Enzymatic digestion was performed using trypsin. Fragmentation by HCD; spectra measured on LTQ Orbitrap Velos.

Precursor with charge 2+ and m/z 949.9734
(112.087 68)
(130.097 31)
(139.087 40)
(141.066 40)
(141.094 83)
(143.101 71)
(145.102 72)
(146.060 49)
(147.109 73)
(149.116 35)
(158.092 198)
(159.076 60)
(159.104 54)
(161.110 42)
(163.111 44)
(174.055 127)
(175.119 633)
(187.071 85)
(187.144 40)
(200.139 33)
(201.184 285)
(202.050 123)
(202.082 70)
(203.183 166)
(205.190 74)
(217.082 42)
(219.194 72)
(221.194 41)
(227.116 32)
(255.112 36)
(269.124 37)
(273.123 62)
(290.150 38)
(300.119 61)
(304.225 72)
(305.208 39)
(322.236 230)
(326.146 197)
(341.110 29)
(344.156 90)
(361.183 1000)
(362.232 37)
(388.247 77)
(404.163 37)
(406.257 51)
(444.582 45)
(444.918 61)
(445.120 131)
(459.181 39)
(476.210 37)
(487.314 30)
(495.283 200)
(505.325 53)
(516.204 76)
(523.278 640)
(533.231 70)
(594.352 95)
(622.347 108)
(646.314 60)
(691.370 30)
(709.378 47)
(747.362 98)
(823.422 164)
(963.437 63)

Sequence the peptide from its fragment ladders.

Converting the precursor at m/z 949.9734 (2+) to neutral mass gives 1897.932 Da.

Beginning at water plus a proton (19.018), read the y ions from the C-terminus:
y1 175.119: +156.101 = R
y? 361.183: +186.064 = a gap that could be W, or A + D, or E + G
y? 476.210: +115.027 = D
y? 533.231: +57.021 = G
y? 646.314: +113.083 = L/I
y? 747.362: +101.048 = T
y? 963.437: +216.075 = a gap that could be D + T, or E + S
The whole peptide (MH+) lies 935.50 above the last y ion, matching a gap of unknown composition

b ions: N-terminus first, starting mass one proton (1.007):
b? 523.278: +522.271 = a gap that could be A + M(+15.99), or M + S, after taking off the terminal +304.21
b? 622.347: +99.069 = V
b? 709.378: +87.031 = S
b? 823.422: +114.044 = N

Across the two ladders, b 823.422 to the complement of y 963.437: 113.09 = L/I

Sequence with mass gaps: [522.271]VSNL[216.075]TLGD[186.064]R. Mass does not tell L from I, so L stands for either.

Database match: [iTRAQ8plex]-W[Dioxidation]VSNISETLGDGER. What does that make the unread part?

The gap of 522.271 is [iTRAQ8plex]-W[Dioxidation], calculated 522.275.
The gap of 216.075 is SE, calculated 216.075.
The gap of 186.064 is GE, calculated 186.064.
Whole peptide: calculated 1897.932 Da, measured 1897.932.

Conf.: 90%
Peaks accounted for: y1 +R (175.119) | y3 +GE (361.183) | y4 +D (476.210) | y5 +G (533.231) | y6 +L (646.314) | y7 +T (747.362) | y9 +SE (963.437) | b1 +[iTRAQ8plex]-W[Dioxidation] (523.278) | b2 +V (622.347) | b3 +S (709.378) | b4 +N (823.422) | y1-NH3 (158.092) | y3-NH3 (344.156) | y4-NH3 (459.181) | y5-NH3 (516.204) | b3-H2O (691.370) | a1 (495.283) | a2 (594.352) | internal GE-CO (159.076) | internal GE (187.071) | internal SN (202.082) | internal SE (217.082) | imm R-NH3 (112.087) | cleaved tag (305.208)